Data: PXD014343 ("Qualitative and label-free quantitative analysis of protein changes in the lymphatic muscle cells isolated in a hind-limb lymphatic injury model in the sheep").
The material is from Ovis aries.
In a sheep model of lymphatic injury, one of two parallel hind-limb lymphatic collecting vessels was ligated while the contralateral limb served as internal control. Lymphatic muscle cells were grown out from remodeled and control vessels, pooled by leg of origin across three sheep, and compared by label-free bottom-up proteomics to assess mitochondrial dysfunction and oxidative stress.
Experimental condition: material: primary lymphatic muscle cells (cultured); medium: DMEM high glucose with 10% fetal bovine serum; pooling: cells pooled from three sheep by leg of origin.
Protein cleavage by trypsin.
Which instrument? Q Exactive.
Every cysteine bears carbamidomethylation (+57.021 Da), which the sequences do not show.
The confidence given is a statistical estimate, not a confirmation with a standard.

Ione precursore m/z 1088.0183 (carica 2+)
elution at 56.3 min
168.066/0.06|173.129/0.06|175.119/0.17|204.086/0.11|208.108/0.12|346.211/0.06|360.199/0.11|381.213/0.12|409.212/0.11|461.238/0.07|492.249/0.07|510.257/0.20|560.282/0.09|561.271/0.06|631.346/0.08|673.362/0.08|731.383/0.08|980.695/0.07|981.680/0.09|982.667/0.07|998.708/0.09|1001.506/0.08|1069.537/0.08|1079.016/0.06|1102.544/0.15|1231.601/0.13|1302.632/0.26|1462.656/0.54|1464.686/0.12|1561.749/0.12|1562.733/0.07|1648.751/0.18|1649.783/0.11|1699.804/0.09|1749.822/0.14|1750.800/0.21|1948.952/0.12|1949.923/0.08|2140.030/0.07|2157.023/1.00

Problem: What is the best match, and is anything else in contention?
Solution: QPTVTSVCAETAQELAEGQR
Chance of being right: 0.99
Competing matches: none close

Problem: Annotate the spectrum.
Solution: 1462.656 is y13+; 1302.632 is y12+; 510.257 is b5-NH3+; 1648.751 is y15+; 175.119 is y1+; 1102.544 is y10+; 1749.822 is y16+; 1231.601 is y11+; 208.108 is b2-H2O+; 1561.749 is y14+; 360.199 is y3+; 409.212 is b4-NH3+; 560.282 is y5+; 673.362 is y6+; 1949.923 is y18+; 1001.506 is y9+; 1079.016 is prec-H2O++

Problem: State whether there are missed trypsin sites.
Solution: Zero.